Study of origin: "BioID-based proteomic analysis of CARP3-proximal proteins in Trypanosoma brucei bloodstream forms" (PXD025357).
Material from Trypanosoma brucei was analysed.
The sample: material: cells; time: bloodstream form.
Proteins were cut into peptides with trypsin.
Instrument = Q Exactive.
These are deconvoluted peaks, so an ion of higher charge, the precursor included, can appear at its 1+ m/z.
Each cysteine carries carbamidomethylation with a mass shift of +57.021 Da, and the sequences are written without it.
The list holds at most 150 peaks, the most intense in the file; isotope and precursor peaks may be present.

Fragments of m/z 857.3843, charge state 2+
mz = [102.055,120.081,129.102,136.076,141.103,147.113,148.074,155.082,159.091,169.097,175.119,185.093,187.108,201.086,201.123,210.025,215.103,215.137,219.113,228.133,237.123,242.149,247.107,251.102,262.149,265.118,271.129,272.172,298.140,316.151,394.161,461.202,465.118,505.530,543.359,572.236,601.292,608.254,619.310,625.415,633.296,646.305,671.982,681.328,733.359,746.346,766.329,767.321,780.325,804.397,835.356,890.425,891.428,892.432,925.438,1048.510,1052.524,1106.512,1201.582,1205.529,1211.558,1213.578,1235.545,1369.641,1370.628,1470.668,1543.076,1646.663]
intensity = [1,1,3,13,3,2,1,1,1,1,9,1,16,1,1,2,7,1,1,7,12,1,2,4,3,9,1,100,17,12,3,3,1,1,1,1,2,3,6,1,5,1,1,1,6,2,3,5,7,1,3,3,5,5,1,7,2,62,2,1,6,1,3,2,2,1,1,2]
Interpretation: DVTYEPSGVESYDPR
Est. probability: 99%
Alternative assignments: -
PTMs: none; Formula: C74H108N18O29; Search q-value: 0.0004; Protein's organism: Trypanosoma brucei; Precursor neutral mass: 1712.754 Da
Fragment ions: E immonium (102.06) | Y immonium (136.08) | y1 (175.12) | internal-PS (185.09) | a2 (187.11) | internal-VT (201.12) | b2 (215.10) | internal-TY-CO (237.12) | internal-TY-H2O (247.11) | internal-SY (251.10) | internal-TY (265.12) | y2 (272.17) | b3-H2O (298.14) | b3 (316.15) | internal-TYE (394.16) | b4-H2O (461.20) | b5 (608.25) | y6 (766.33) | y10 (1106.51) | y11 (1235.55)